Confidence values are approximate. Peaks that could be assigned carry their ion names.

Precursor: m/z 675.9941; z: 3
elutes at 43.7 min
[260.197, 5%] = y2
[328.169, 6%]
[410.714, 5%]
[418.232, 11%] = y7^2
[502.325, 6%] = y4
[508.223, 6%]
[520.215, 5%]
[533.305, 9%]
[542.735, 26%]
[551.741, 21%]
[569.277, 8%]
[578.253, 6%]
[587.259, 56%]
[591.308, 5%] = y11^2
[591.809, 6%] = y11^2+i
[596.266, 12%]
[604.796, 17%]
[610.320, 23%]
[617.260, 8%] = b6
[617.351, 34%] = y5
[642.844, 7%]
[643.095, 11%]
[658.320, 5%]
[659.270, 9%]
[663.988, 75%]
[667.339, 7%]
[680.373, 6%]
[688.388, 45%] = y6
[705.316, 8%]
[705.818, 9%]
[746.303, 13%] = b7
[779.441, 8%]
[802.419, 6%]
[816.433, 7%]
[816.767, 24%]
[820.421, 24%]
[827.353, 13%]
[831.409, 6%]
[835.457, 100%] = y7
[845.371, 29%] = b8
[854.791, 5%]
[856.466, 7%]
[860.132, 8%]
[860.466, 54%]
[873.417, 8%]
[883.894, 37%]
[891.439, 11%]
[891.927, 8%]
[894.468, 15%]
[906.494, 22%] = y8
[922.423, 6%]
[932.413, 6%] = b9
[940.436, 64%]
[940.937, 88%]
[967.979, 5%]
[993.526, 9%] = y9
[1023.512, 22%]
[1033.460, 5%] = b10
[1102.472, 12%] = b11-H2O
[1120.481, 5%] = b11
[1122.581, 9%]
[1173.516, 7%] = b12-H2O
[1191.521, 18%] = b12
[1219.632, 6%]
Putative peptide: LMDGAEEVSTSAFADELIK (confidence 99%)
Elemental formula: C87H140N20O33S
Calculated mass: 2024.9612 Da
Precursor error: -0.4 ppm
Intensity explained: 31%
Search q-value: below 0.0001
Source protein: Isocitrate dehydrogenase [NADP] (icd, P65099)
Location: 401-419
Organism: Staphylococcus aureus

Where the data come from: The sample was prepared from Staphylococcus aureus. Sample conditions: strain: USA300 JE2; material: cells; medium: tryptic soy agar with 100 mM MgCl2; time: 24 h growth; extract: streptavidin enrichment of probe-labelled proteins. The enzyme used for digestion was trypsin. Which instrument and fragmentation? LTQ Orbitrap and CID.